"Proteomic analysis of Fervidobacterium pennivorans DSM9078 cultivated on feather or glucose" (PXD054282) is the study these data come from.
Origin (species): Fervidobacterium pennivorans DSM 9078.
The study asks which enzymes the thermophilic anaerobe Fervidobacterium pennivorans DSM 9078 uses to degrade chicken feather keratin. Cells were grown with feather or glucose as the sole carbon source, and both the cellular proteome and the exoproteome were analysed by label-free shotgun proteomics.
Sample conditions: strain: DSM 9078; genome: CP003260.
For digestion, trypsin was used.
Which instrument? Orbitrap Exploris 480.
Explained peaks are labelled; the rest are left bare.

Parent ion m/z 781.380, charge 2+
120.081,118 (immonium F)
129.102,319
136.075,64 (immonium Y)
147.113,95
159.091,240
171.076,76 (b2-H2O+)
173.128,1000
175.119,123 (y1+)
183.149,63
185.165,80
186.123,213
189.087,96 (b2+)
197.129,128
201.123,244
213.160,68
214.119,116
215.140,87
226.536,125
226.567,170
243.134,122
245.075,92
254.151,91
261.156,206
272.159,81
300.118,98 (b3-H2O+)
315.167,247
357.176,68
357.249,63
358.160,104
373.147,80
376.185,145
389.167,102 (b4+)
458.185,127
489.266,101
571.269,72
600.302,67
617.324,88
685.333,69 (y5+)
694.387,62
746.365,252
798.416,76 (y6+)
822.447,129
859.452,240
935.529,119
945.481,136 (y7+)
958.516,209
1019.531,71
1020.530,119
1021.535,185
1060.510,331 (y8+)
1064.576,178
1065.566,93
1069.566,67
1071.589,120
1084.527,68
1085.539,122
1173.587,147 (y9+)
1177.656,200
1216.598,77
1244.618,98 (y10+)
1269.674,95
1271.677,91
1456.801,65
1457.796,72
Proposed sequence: TSEAIDFLEFYAR
Posterior probability: 99%
Molecular formula: C72H104N16O23
Monoisotopic mass: 1560.7460 Da
Intensity explained: 17%
Bonds covered: 8 of 12
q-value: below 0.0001
Organism: Fervidobacterium pennivorans
Measured neutral mass: 1560.745 Da
Order not shown by the fragments: T1-S2, E9-A12